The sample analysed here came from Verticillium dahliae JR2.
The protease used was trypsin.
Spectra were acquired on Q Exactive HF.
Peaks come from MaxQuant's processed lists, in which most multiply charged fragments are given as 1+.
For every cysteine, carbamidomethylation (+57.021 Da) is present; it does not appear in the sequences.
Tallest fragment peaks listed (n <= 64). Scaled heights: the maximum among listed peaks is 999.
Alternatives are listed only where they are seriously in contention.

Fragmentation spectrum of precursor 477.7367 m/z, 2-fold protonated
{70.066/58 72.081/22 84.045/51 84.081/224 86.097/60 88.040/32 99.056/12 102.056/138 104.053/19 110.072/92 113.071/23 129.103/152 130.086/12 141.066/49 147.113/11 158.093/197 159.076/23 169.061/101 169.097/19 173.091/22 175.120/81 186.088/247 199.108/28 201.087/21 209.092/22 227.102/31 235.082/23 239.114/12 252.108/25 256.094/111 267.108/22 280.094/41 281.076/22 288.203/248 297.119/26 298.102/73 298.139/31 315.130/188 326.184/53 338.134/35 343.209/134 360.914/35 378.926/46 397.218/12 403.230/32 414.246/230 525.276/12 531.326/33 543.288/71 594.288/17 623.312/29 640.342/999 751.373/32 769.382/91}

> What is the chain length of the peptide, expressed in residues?
It contains 9 residues.

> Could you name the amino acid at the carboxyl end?
Arginine [R].

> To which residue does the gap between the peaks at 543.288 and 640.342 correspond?
The match is proline (P): gap 97.054, residue mass 97.053.

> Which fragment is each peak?
mz,ion
640.342,y6
186.088,b2
414.246,y4
158.093,a2
315.130,b3
102.056,imm. E
343.209,y3
169.061,b2-NH3
769.382,y7
175.120,y1
298.102,b3-NH3
543.288,y5
70.066,imm. P
326.184,y3-NH3
84.045,imm. E-H2O
751.373,y7-H2O
227.102,int EP
298.139,int AEP
623.312,y6-NH3
199.108,int EP-CO
297.119,b3-H2O
209.092,int EP-H2O
173.091,int AE-CO
201.087,int AE
169.097,int AP
397.218,y4-NH3
525.276,y5-H2O

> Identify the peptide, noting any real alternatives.
NAEPEAPAR - confident, 99%

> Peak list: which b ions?
b2 and b3.

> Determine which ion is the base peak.
The ion y6 gives the peak at m/z 640.342; it corresponds to the last 6 residues (PEAPAR), charge 1+.

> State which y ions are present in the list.
y1, y3, y4, y5, y6 and y7.